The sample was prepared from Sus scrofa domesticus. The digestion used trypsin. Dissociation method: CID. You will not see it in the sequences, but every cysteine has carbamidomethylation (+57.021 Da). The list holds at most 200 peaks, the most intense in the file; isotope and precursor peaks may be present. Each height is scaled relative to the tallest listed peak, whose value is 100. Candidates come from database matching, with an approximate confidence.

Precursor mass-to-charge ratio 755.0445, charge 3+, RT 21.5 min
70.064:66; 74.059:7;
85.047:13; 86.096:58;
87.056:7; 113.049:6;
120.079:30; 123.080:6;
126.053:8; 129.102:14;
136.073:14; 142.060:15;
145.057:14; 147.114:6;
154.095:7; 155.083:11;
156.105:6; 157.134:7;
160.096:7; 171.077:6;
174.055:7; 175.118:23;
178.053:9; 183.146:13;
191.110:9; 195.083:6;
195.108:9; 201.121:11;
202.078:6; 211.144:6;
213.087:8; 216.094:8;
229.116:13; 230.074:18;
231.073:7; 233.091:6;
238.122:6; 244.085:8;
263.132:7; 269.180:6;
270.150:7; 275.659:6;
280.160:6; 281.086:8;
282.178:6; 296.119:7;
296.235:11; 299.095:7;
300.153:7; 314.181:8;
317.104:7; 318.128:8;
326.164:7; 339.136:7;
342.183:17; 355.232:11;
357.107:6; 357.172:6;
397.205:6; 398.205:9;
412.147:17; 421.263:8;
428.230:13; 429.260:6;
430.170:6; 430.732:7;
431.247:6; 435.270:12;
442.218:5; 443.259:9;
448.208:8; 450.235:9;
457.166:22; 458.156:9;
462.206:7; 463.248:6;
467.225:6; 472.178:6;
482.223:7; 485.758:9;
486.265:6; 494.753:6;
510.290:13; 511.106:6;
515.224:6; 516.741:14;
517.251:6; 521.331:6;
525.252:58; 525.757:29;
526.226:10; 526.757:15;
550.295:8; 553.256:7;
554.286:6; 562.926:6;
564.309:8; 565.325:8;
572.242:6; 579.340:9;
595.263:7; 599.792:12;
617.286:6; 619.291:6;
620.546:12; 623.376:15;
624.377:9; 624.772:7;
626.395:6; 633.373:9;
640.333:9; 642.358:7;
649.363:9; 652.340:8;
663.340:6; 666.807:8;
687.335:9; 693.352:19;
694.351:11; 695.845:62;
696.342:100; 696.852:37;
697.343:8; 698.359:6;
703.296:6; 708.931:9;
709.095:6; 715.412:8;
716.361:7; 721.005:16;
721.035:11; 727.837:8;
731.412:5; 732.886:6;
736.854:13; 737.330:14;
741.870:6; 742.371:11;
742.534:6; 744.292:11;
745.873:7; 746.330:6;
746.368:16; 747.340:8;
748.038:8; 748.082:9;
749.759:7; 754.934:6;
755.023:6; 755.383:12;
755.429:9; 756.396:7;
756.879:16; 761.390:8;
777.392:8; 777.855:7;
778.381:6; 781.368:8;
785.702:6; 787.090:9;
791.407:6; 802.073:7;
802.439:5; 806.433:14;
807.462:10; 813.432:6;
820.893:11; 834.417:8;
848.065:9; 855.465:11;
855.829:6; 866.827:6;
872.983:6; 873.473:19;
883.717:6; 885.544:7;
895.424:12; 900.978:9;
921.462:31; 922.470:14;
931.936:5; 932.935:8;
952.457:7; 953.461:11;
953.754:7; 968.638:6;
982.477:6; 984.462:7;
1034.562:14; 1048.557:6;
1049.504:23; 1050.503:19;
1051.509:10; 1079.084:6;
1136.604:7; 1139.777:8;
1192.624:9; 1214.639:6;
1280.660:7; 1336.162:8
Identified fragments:
y1: 175.118
y5: 652.340
y7: 895.424
y7²⁺: 448.208
y8: 952.457
y9: 1049.504
y9²⁺: 525.252
y12²⁺: 695.845
y14²⁺: 820.893
b2: 229.116
b3: 300.153
b4: 397.205
b5: 510.290
b6: 623.376
b8: 873.473
b11: 1214.639
y9-NH3²⁺: 516.741
y12-NH3²⁺: 687.335
b8-H2O: 855.465
a2: 201.121
internal PPF: 342.183
immonium P: 70.064
immonium L/I: 86.096
immonium N: 87.056
immonium F: 120.079
immonium Y: 136.073
y9²⁺ iso1: 525.757
b6 iso1: 624.377
y12²⁺ iso1: 696.342
y9 iso1: 1050.503
y9 iso2: 1051.509
Best candidate: LDAPIISYPPFPGNESNYLR (90%)
Modified residues: none; Molecular formula: C105H155N25O31; Calculated monoisotopic mass: 2262.1321 Da; Mass error: -9.0 ppm; Explained intensity: 33%; Bonds covered: 11 of 19; Precursor neutral mass: 2262.112 Da; Residues the ladder does not order: L1-D2, S7-Y8, P9-F11, N14-E15, S16-L19